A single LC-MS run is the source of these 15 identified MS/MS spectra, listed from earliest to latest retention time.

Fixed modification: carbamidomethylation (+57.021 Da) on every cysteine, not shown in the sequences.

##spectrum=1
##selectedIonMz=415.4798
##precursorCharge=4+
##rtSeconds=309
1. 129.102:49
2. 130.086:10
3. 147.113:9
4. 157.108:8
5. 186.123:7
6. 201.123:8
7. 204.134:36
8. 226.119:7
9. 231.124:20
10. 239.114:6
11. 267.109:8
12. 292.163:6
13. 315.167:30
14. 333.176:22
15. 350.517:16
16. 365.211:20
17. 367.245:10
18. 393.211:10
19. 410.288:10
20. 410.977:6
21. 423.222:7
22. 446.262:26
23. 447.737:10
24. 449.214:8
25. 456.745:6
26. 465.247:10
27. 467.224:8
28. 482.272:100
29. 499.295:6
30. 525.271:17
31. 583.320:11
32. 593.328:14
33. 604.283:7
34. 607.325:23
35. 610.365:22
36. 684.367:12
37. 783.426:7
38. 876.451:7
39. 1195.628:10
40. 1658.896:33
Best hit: RPLDKHEVTHIEGK
Probability correct: 99%
Theoretical neutral mass: 1657.8900 Da
Cleavages seen: 10 of 13
Precursor neutral mass: 1657.890 Da
Residues whose order the peaks leave open: R1-L3, E7-V8
Marked peaks: 129.102 [y_1-H2O]; 130.086 [y_1-NH3]; 147.113 [y_1]; 186.123 [y_2-H2O]; 201.123 [internal-VT]; 204.134 [y_2]; 239.114 [internal-TH]; 267.109 [internal-HE]; 292.163 [y_5++]; 315.167 [y_3-H2O]; 333.176 [y_3]; 350.517 [y_9+++]; 365.211 [b_6-H2O++]; 367.245 [b_3]; 393.211 [y_10+++]; 410.977 [p-H2O++++]; 446.262 [y_4]; 447.737 [y_8-H2O++]; 456.745 [y_8++]; 465.247 [b_4-NH3]; 467.224 [internal-HEVT]; 482.272 [b_4]; 525.271 [y_9++]; 583.320 [y_5]; 607.325 [b_10++]; 610.365 [b_5]; 684.367 [y_6]; 1195.628 [b_10-H2O]; 1658.896 [p]

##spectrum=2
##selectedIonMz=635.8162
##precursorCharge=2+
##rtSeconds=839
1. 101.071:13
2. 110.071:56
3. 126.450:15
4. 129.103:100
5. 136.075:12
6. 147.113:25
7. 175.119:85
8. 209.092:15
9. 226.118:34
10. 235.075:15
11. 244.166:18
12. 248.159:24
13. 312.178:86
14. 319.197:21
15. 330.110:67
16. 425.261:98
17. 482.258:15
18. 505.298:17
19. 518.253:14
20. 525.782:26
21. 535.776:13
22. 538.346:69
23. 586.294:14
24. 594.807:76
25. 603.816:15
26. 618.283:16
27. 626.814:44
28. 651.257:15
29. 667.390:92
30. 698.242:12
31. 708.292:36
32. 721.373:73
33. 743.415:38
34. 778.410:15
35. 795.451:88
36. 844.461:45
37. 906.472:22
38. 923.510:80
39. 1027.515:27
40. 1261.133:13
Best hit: EAM(+15.99)QQEILHR
Probability correct: 99%
Theoretical neutral mass: 1269.6136 Da
Cleavages seen: 8 of 9
Precursor neutral mass: 1269.618 Da
Residues whose order the peaks leave open: E1-A2
Marked peaks: 101.071 [Q immonium]; 110.071 [H immonium]; 175.119 [y_1]; 312.178 [y_2]; 330.110 [b_3-H2O]; 425.261 [y_3]; 535.776 [y_8++]; 538.346 [y_4]; 603.816 [p-CH4SO++]; 626.814 [p-H2O++]; 667.390 [y_5]; 795.451 [y_6]; 906.472 [y_7-NH3]; 923.510 [y_7]

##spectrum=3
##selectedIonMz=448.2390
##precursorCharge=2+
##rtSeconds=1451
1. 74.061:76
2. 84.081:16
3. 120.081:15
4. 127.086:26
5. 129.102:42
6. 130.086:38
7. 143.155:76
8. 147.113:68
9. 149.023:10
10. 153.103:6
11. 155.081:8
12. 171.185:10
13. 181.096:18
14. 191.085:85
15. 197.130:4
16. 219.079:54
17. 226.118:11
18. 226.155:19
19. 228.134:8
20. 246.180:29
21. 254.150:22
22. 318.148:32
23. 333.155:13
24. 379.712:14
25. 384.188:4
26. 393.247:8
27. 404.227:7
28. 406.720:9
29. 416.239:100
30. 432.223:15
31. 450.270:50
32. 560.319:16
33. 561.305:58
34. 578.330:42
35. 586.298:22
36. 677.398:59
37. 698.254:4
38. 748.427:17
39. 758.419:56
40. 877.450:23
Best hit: M(+15.99)AVQGFVK
Probability correct: 99%
Theoretical neutral mass: 894.4633 Da
Cleavages seen: 7 of 7
Precursor neutral mass: 894.463 Da
Residues whose order the peaks leave open: none
Marked peaks: 84.081 [K-NH3 immonium]; 120.081 [F immonium]; 129.102 [y_1-H2O]; 130.086 [y_1-NH3]; 147.113 [y_1]; 155.081 [b_2-CH4SO]; 191.085 [a_2]; 219.079 [b_2]; 228.134 [internal-VQ]; 246.180 [y_2]; 254.150 [b_3-CH4SO]; 318.148 [b_3]; 333.155 [internal-QGF]; 393.247 [y_3]; 416.239 [p-CH4SO++]; 432.223 [internal-VQGF]; 450.270 [y_4]; 561.305 [y_5-NH3]; 578.330 [y_5]; 586.298 [b_6-CH4SO]; 677.398 [y_6]; 748.427 [y_7]

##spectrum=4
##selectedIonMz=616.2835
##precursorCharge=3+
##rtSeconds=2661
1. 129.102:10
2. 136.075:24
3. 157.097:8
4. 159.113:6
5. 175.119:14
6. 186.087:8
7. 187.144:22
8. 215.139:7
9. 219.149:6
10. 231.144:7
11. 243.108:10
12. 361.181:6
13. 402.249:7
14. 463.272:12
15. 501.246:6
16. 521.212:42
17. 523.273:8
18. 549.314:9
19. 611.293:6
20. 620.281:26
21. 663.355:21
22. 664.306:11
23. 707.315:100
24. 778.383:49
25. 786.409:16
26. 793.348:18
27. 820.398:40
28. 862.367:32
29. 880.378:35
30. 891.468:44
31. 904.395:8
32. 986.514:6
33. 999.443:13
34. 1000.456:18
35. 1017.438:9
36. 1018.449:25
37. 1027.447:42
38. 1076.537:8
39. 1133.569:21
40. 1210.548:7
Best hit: NRETYESFLSVCEGR
Probability correct: 99%
Theoretical neutral mass: 1845.8316 Da
Cleavages seen: 10 of 14
Precursor neutral mass: 1845.829 Da
Residues whose order the peaks leave open: N1-T4, E13-G14
Marked peaks: 136.075 [Y immonium]; 175.119 [y_1]; 361.181 [y_3]; 501.246 [b_4]; 521.212 [y_4]; 620.281 [y_5]; 664.306 [b_5]; 707.315 [y_6]; 793.348 [b_6]; 820.398 [y_7]; 862.367 [b_7-H2O]; 880.378 [b_7]; 1027.447 [b_8]; 1210.548 [b_10-NH3]

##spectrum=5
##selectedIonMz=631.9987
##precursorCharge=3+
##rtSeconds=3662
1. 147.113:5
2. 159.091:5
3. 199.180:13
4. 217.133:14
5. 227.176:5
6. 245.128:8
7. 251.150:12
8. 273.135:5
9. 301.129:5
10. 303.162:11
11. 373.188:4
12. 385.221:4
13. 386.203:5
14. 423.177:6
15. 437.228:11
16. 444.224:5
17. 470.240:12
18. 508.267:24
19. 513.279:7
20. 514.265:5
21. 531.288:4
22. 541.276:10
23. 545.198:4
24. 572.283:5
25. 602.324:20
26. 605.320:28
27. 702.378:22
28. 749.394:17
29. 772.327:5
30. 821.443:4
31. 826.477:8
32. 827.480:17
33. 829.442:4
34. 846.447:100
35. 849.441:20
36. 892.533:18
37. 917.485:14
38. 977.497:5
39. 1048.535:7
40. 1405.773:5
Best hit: IHWAPPFQAPFAQQQK
Probability correct: 99%
Theoretical neutral mass: 1892.9686 Da
Cleavages seen: 12 of 15
Precursor neutral mass: 1892.974 Da
Residues whose order the peaks leave open: I1-H2
Marked peaks: 147.113 [y_1]; 159.091 [W immonium]; 217.133 [internal-PF-CO]; 245.128 [internal-PF]; 251.150 [b_2]; 303.162 [b_5++]; 373.188 [internal-PFQ]; 385.221 [y_3-H2O]; 386.203 [y_3-NH3]; 437.228 [b_3]; 444.224 [internal-PFQA]; 470.240 [internal-PPFQ]; 508.267 [b_4]; 513.279 [y_4-H2O]; 514.265 [y_4-NH3]; 531.288 [y_4]; 541.276 [internal-PPFQA]; 572.283 [internal-PFAQQ]; 602.324 [y_5]; 605.320 [b_5]; 702.378 [b_6]; 749.394 [y_6]; 821.443 [a_7]; 846.447 [y_7]; 849.441 [b_7]; 917.485 [y_8]; 977.497 [b_8]; 1048.535 [b_9]

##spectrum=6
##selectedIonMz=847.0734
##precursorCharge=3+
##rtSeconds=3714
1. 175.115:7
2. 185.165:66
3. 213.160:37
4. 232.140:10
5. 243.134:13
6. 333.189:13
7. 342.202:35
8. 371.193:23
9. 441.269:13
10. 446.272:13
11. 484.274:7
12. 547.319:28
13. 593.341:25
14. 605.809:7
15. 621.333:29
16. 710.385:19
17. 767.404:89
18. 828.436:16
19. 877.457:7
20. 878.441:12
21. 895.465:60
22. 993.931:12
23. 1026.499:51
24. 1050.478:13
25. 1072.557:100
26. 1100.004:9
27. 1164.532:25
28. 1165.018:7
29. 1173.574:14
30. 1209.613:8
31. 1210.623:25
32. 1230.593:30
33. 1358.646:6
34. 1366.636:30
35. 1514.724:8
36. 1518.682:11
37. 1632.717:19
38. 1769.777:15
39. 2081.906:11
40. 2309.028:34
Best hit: VIEVLSEHNCQGFMQGYTLTGR
Probability correct: 99%
Theoretical neutral mass: 2538.1995 Da
Cleavages seen: 17 of 21
Precursor neutral mass: 2538.198 Da
Residues whose order the peaks leave open: V1-I2, L5-E7, G21-R22
Marked peaks: 185.165 [a_2]; 213.160 [b_2]; 232.140 [y_2]; 333.189 [y_3]; 342.202 [b_3]; 441.269 [b_4]; 446.272 [y_4]; 547.319 [y_5]; 710.385 [y_6]; 767.404 [y_7]; 877.457 [y_8-H2O]; 878.441 [y_8-NH3]; 895.465 [y_8]; 1026.499 [y_9]; 1164.532 [b_10-NH3]; 1173.574 [y_10]; 1230.593 [y_11]; 1358.646 [y_12]; 1366.636 [b_12]; 1518.682 [y_13]; 1632.717 [y_14]; 1769.777 [y_15]; 2081.906 [y_18-NH3]; 2309.028 [y_20-H2O]
Likely interfering peptide: IEQLHPFPWEQLR/2 at m/z 846.95, with 243.134 [b_2]; 371.193 [b_3]; 484.274 [b_4]; 621.333 [b_5]; 828.436 [y_6]; 1072.557 [y_8]; 1209.613 [y_9]

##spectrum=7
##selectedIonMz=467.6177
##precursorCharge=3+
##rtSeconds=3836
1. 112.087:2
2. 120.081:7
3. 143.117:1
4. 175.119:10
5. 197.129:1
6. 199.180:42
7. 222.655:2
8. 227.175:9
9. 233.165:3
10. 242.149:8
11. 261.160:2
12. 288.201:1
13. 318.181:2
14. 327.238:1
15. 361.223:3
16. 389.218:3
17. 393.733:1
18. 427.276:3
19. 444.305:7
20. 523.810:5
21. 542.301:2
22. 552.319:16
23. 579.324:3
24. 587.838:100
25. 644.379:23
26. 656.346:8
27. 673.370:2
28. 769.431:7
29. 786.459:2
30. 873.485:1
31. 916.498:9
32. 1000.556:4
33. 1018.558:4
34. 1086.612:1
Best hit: IIAGLFLNDLRR
Probability correct: 99%
Theoretical neutral mass: 1399.8300 Da
Cleavages seen: 8 of 11
Precursor neutral mass: 1399.831 Da
Residues whose order the peaks leave open: L5-F6, N8-D9, L10-R11
Marked peaks: 112.087 [R-NH3 immonium]; 120.081 [F immonium]; 175.119 [y_1]; 199.180 [a_2]; 222.655 [y_3++]; 227.175 [b_2]; 233.165 [internal-LF-CO]; 242.149 [internal-IAG]; 261.160 [internal-LF]; 318.181 [internal-GLF]; 389.218 [internal-AGLF]; 393.733 [y_6++]; 427.276 [y_3-NH3]; 444.305 [y_3]; 523.810 [y_8++]; 542.301 [y_4-NH3]; 552.319 [y_9++]; 579.324 [y_10-NH3++]; 587.838 [y_10++]; 644.379 [y_11++]; 656.346 [y_5-NH3]; 673.370 [y_5]; 769.431 [y_6-NH3]; 786.459 [y_6]; 916.498 [y_7-NH3]; 1086.612 [y_9-NH3]

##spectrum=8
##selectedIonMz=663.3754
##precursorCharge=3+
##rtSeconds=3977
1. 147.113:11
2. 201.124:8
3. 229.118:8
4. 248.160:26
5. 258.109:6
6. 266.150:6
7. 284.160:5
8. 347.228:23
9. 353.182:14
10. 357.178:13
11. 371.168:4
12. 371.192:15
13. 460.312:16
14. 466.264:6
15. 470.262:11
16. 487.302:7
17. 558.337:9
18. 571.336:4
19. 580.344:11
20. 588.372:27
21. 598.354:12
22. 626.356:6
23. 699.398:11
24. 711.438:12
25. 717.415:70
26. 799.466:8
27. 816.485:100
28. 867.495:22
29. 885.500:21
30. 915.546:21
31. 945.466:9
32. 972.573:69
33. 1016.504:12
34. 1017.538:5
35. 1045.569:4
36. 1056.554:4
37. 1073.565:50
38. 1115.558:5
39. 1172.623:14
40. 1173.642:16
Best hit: KVPSVSISSMGVVEQIVTK
Probability correct: 99%
Theoretical neutral mass: 1987.1024 Da
Cleavages seen: 12 of 18
Precursor neutral mass: 1987.104 Da
Residues whose order the peaks leave open: K1-S6
Marked peaks: 147.113 [y_1]; 201.124 [internal-SI]; 229.118 [internal-VE]; 248.160 [y_2]; 258.109 [internal-EQ]; 266.150 [internal-VPS-H2O]; 284.160 [internal-VPS]; 347.228 [y_3]; 353.182 [internal-EQI-H2O]; 357.178 [internal-VEQ]; 371.192 [internal-EQI]; 460.312 [y_4]; 470.262 [internal-VEQI]; 571.336 [y_5-NH3]; 580.344 [b_6-H2O]; 588.372 [y_5]; 598.354 [b_6]; 699.398 [y_6-H2O]; 711.438 [b_7]; 717.415 [y_6]; 799.466 [y_7-NH3]; 816.485 [y_7]; 867.495 [b_9-H2O]; 885.500 [b_9]; 915.546 [y_8]; 972.573 [y_9]; 1045.569 [a_11]; 1073.565 [b_11]; 1172.623 [b_12]

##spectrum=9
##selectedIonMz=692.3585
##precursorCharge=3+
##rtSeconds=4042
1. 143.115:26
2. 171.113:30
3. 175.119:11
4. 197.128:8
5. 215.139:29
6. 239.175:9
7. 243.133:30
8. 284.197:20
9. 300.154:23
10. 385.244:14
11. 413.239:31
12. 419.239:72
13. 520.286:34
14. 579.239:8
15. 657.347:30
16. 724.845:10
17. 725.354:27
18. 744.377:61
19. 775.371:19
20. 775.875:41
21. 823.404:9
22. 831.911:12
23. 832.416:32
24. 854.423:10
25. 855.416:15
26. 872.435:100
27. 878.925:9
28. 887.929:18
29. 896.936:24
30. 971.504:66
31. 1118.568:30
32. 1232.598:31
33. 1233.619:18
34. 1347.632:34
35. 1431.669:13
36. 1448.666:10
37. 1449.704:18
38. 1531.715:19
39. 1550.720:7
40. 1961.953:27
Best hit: LGIELTTDNFVQSHTPFR
Probability correct: 99%
Theoretical neutral mass: 2074.0484 Da
Cleavages seen: 16 of 17
Precursor neutral mass: 2074.054 Da
Residues whose order the peaks leave open: P16-F17
Marked peaks: 143.115 [a_2]; 171.113 [b_2]; 175.119 [y_1]; 197.128 [internal-LT-H2O]; 215.139 [internal-LT]; 243.133 [internal-IE]; 284.197 [b_3]; 300.154 [internal-GIE]; 385.244 [a_4]; 413.239 [b_4]; 419.239 [y_3]; 520.286 [y_4]; 657.347 [y_5]; 724.845 [y_12++]; 744.377 [y_6]; 775.371 [y_13++]; 823.404 [y_14-NH3++]; 831.911 [y_14++]; 854.423 [y_7-H2O]; 855.416 [y_7-NH3]; 872.435 [y_7]; 887.929 [y_15-NH3++]; 971.504 [y_8]; 1118.568 [y_9]; 1232.598 [y_10]; 1347.632 [y_11]; 1431.669 [y_12-NH3]; 1448.666 [y_12]; 1531.715 [y_13-H2O]; 1961.953 [y_17]

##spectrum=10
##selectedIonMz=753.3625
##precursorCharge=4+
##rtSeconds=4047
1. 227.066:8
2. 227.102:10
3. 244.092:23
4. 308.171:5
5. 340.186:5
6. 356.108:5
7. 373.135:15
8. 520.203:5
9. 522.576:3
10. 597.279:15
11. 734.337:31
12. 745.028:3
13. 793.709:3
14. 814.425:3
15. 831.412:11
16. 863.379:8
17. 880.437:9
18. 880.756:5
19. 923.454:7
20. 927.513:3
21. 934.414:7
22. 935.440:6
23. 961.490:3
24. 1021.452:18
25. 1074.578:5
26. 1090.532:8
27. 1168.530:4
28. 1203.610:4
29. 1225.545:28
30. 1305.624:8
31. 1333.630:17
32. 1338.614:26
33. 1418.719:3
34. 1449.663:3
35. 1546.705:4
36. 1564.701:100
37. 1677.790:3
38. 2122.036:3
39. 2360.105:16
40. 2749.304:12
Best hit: DQEFLQQHLGHIPELGFSAEHGSFMR
Probability correct: 99%
Theoretical neutral mass: 3009.4192 Da
Cleavages seen: 14 of 25
Precursor neutral mass: 3009.421 Da
Residues whose order the peaks leave open: D1-Q2, L5-Q7, H8-H11, P13-E14, G22-R26
Marked peaks: 227.066 [b_2-NH3]; 227.102 [internal-PE]; 244.092 [b_2]; 308.171 [internal-HLG]; 340.186 [internal-IPE]; 356.108 [b_3-NH3]; 373.135 [b_3]; 520.203 [b_4]; 597.279 [y_5]; 734.337 [y_6]; 863.379 [y_7]; 934.414 [y_8]; 1021.452 [y_9]; 1168.530 [y_10]; 1225.545 [y_11]; 1305.624 [a_11]; 1333.630 [b_11]; 1338.614 [y_12]; 1449.663 [y_13-H2O]; 1546.705 [y_14-H2O]; 1564.701 [y_14]; 1677.790 [y_15]; 2122.036 [y_19]; 2360.105 [y_21-H2O]; 2749.304 [y_24-H2O]

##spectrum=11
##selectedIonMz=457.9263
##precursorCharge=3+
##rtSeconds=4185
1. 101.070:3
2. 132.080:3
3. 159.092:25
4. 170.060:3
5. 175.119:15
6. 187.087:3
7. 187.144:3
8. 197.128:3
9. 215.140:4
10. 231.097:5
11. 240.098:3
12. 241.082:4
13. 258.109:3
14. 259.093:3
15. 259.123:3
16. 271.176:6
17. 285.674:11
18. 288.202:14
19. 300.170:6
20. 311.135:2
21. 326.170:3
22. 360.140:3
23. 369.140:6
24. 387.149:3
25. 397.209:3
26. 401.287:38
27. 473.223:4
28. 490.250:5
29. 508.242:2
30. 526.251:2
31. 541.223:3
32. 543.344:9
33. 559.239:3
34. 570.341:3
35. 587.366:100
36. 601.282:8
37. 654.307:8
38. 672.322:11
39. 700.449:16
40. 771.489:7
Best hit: LTEEQALWIIR
Probability correct: 99%
Theoretical neutral mass: 1370.7558 Da
Cleavages seen: 8 of 10
Precursor neutral mass: 1370.757 Da
Residues whose order the peaks leave open: L1-T2
Marked peaks: 101.070 [Q immonium]; 159.092 [W immonium]; 175.119 [y_1]; 187.144 [a_2]; 197.128 [b_2-H2O]; 215.140 [b_2]; 231.097 [internal-TE]; 240.098 [internal-EQ-H2O]; 241.082 [internal-EE-H2O]; 258.109 [internal-EQ]; 259.093 [internal-EE]; 271.176 [y_2-NH3]; 285.674 [y_4-NH3++]; 288.202 [y_2]; 300.170 [internal-LW]; 326.170 [b_3-H2O]; 360.140 [internal-TEE]; 369.140 [internal-EEQ-H2O]; 387.149 [internal-EEQ]; 401.287 [y_3]; 473.223 [b_4]; 570.341 [y_4-NH3]; 587.366 [y_4]; 601.282 [b_5]; 654.307 [b_6-H2O]; 672.322 [b_6]; 700.449 [y_5]; 771.489 [y_6]

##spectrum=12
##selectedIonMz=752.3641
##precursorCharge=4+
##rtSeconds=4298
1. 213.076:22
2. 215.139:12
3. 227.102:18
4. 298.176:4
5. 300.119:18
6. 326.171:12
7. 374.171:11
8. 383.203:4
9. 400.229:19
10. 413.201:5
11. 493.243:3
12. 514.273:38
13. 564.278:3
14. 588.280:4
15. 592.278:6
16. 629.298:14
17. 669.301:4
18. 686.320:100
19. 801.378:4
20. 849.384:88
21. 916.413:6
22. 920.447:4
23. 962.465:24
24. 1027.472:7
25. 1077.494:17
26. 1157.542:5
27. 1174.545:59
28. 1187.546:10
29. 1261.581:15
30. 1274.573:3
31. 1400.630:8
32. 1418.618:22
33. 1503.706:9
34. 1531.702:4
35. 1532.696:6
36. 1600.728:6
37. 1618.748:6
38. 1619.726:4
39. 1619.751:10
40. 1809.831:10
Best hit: LTPEFFAPHM(+15.99)TLSSGISPDLYGDNPQR
Probability correct: 90%
Theoretical neutral mass: 3005.4229 Da
Cleavages seen: 11 of 26
Precursor neutral mass: 3005.427 Da
Residues whose order the peaks leave open: L1-T2, P3-M10, T11-I16, P25-R27
Marked peaks: 215.139 [b_2]; 227.102 [internal-PE]; 298.176 [internal-ISP]; 300.119 [internal-SPD]; 326.171 [internal-PDL]; 374.171 [internal-PEF]; 383.203 [y_3-NH3]; 400.229 [y_3]; 413.201 [internal-ISPD]; 514.273 [y_4]; 592.278 [internal-PEFFA]; 629.298 [y_5]; 669.301 [y_6-NH3]; 686.320 [y_6]; 849.384 [y_7]; 962.465 [y_8]; 1077.494 [y_9]; 1174.545 [y_10]; 1187.546 [b_10]; 1261.581 [y_11]; 1503.706 [p++]

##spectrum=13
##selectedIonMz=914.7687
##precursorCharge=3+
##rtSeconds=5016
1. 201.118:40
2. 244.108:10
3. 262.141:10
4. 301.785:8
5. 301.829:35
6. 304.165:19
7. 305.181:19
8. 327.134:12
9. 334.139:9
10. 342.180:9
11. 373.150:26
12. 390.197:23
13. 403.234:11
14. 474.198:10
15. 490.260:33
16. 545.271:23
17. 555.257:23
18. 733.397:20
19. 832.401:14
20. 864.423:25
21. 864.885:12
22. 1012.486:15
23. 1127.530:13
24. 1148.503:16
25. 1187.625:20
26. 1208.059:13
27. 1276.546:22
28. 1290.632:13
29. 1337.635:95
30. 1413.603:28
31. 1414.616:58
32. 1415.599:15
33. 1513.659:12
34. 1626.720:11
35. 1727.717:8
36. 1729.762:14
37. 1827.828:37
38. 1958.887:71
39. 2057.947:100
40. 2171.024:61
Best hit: SIEGWIVMVTNVHEEADEEAIQDK
Probability correct: 90%
Theoretical neutral mass: 2741.2854 Da
Cleavages seen: 6 of 23
Precursor neutral mass: 2741.284 Da
Residues whose order the peaks leave open: S1-T10, N11-V12, E14-D17, E18-I21, D23-K24
Marked peaks: 262.141 [y_2]; 390.197 [y_3]; 555.257 [b_5-H2O]; 832.401 [y_7]; 1276.546 [y_11]; 1413.603 [y_12]; 1626.720 [y_14]

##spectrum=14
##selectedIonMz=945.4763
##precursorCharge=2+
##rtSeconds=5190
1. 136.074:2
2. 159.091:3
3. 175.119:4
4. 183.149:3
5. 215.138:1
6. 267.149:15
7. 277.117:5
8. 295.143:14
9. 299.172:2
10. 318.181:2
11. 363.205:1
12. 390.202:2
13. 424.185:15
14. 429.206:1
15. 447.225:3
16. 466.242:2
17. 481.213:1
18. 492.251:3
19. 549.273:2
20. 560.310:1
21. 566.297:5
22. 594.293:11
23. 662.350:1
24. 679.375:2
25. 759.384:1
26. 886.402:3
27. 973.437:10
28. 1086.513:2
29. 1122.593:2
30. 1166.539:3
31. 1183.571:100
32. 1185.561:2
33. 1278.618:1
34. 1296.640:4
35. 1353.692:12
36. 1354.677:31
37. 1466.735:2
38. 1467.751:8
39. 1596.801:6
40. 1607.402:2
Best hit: FFEIGLPLSYEQYQR
Probability correct: 99%
Theoretical neutral mass: 1888.9359 Da
Cleavages seen: 11 of 14
Precursor neutral mass: 1888.938 Da
Residues whose order the peaks leave open: Y10-E11, Y13-Q14
Marked peaks: 136.074 [Y immonium]; 175.119 [y_1]; 267.149 [a_2]; 277.117 [internal-FE]; 295.143 [b_2]; 390.202 [internal-FEI]; 424.185 [b_3]; 447.225 [internal-FEIG]; 466.242 [y_3]; 566.297 [a_5]; 594.293 [b_5]; 886.402 [y_6]; 973.437 [y_7]; 1086.513 [y_8]; 1166.539 [y_9-NH3]; 1183.571 [y_9]; 1278.618 [b_11-H2O]; 1296.640 [b_11]; 1353.692 [y_11]; 1466.735 [y_12]

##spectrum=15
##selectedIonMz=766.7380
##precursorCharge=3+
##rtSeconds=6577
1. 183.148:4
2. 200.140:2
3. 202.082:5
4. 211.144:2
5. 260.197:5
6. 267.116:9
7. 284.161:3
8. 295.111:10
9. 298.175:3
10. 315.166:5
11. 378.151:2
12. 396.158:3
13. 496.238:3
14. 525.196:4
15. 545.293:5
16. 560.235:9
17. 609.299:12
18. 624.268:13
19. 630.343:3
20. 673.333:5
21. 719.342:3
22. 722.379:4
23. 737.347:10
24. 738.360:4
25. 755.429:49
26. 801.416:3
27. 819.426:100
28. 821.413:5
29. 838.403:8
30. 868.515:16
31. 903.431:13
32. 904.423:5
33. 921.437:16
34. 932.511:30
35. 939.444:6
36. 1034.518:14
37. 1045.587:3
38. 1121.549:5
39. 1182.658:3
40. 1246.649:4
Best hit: M(+15.99)FTEVLTTISNIIPLSM(+15.99)DLK
Probability correct: 99%
Theoretical neutral mass: 2297.1899 Da
Cleavages seen: 14 of 19
Precursor neutral mass: 2297.192 Da
Residues whose order the peaks leave open: M1-F2, S10-N11, S16-D18, L19-K20
Marked peaks: 183.148 [internal-IP-CO]; 202.082 [internal-SN]; 211.144 [internal-IP]; 260.197 [y_2]; 267.116 [a_2]; 295.111 [b_2]; 298.175 [internal-PLS]; 315.166 [internal-ISN]; 378.151 [b_3-H2O]; 396.158 [b_3]; 525.196 [b_4]; 545.293 [y_5-CH4SO]; 560.235 [internal-PLSM(+15.99)D]; 609.299 [y_5]; 624.268 [b_5]; 719.342 [b_6-H2O]; 722.379 [y_6]; 737.347 [b_6]; 755.429 [y_7-CH4SO]; 801.416 [y_7-H2O]; 819.426 [y_7]; 838.403 [b_7]; 868.515 [y_8-CH4SO]; 921.437 [b_8-H2O]; 932.511 [y_8]; 939.444 [b_8]; 1034.518 [b_9-H2O]; 1045.587 [y_9]; 1121.549 [b_10-H2O]; 1246.649 [y_11]

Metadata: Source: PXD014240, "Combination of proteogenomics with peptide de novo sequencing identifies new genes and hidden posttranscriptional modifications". Species of origin: Sordaria macrospora. Experimental condition: strain: R19027 (wild type); genotype: wild type; genome: PRJNA391581; material: mycelium; time: 7 days; medium: BMM liquid medium; method: trypsin digestion, pH 8. Digested with trypsin.